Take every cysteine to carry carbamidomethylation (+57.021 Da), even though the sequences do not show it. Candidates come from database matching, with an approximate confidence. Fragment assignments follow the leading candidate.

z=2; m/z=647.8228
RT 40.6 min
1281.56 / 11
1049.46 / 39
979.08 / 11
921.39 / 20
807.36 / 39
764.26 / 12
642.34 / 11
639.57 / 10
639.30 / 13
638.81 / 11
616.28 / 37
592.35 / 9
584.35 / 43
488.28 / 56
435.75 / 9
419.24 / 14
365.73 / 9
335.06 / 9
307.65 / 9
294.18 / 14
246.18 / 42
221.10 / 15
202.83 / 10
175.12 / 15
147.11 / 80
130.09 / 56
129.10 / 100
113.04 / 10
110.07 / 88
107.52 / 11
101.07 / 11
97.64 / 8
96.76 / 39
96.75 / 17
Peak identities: 101.07: Imm-Q; 129.10: y1-H2O; 130.09: y1-NH3; 147.11: y1; 246.18: y2; 419.24: b3; 488.28: y5; 638.81: p-H2O++; 639.30: p-NH3++; 807.36: b7; 921.39: b9; 1049.46: b10
Peptide call: RYVSEGDGGQVK
Confidence: fairly high
Modified residues: none
Monoisotopic mass: 1293.6313 Da
Mass error: -0.2 ppm
Matched intensity: 54%
Backbone bonds with an ion: 5 of 11
Source protein: MI domain-containing protein (TRIADDRAFT_64126, B3S3I2)
Protein positions: 395-406
Observed mass: 1293.631 Da
Order not shown by the fragments: R1-V3, S4-D7

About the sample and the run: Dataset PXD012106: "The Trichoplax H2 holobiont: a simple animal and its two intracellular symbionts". Source organism: Trichoplax sp. H2. Recorded for this sample: material: whole animals. Proteolytic enzyme: trypsin. MS/MS on Q Exactive, fragmentation by HCD.